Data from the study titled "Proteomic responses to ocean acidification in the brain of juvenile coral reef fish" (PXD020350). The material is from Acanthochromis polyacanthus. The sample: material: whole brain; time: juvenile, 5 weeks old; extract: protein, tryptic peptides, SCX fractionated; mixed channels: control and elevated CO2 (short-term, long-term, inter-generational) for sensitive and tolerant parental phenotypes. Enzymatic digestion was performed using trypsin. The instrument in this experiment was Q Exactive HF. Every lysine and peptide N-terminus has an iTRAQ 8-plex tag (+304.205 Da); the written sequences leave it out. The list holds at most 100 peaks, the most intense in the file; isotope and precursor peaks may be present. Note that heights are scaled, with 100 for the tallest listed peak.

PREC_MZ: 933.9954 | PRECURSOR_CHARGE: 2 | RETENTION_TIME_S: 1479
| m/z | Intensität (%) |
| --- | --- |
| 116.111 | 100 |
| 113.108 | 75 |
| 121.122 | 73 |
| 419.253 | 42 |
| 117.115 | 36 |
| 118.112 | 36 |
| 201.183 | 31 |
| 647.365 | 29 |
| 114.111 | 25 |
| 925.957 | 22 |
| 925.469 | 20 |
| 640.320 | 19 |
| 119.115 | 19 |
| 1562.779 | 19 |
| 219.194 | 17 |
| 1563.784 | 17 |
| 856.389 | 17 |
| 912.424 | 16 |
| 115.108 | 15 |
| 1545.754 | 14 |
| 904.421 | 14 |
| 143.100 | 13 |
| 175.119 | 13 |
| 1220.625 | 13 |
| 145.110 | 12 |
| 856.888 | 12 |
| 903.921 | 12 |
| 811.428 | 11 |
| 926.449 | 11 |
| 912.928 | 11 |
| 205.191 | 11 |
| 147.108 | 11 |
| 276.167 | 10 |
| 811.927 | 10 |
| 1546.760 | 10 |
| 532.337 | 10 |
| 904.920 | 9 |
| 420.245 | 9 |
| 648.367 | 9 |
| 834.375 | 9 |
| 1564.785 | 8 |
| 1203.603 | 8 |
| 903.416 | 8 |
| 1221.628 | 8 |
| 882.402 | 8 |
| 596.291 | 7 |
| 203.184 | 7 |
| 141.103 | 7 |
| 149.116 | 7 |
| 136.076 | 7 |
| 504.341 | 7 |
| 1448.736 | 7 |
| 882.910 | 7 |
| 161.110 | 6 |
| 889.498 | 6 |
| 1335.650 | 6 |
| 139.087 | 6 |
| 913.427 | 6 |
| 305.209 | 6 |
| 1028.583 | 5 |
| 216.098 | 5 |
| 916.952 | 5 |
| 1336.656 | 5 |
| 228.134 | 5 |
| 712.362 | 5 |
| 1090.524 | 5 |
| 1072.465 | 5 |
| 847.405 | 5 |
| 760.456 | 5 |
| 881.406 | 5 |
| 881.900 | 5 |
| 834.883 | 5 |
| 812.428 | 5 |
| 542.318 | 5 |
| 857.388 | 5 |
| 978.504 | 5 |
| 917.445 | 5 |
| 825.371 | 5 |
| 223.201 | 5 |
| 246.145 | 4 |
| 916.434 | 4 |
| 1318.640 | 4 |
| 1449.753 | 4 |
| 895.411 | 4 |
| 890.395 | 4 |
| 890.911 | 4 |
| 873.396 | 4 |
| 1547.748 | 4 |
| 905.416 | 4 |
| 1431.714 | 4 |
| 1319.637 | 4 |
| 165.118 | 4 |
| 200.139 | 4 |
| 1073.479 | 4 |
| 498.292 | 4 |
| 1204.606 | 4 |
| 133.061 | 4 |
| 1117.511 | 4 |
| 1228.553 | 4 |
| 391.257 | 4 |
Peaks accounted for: 116.111 (reporter ion); 113.108 (reporter ion); 121.122 (reporter ion); 419.253 (b1); 117.115 (reporter ion); 118.112 (reporter ion); 647.365 (b3); 114.111 (reporter ion); 119.115 (reporter ion); 115.108 (reporter ion); 1220.625 (y10); 811.428 (b11²⁺); 811.927 (b11²⁺ isotope); 532.337 (b2); 648.367 (b3 isotope); 1203.603 (y10-NH3); 1221.628 (y10 isotope); 136.076 (immonium Y); 504.341 (a2); 1448.736 (y12); 889.498 (b5); 1335.650 (y11); 305.209 (whole tag); 1336.656 (y11 isotope); 228.134 (y2-H2O); 1090.524 (y9-NH3); 760.456 (b4); 812.428 (b11²⁺ 2nd isotope); 978.504 (y8); 246.145 (y2); 1431.714 (y12-NH3); 1204.606 (y10-NH3 isotope); 133.061 (y1); 391.257 (a1)
Match: NLDIERPTYTNLN (confidence 0.99)
PTMs: only the fixed ones; Monoisotopic mass: 1865.9790 Da; Precursor mass error: -1.5 ppm; Explained intensity: 51%; Bond coverage: 7 of 12; Specificity: one end was not made by the enzyme; Order not shown by the fragments: R6-N11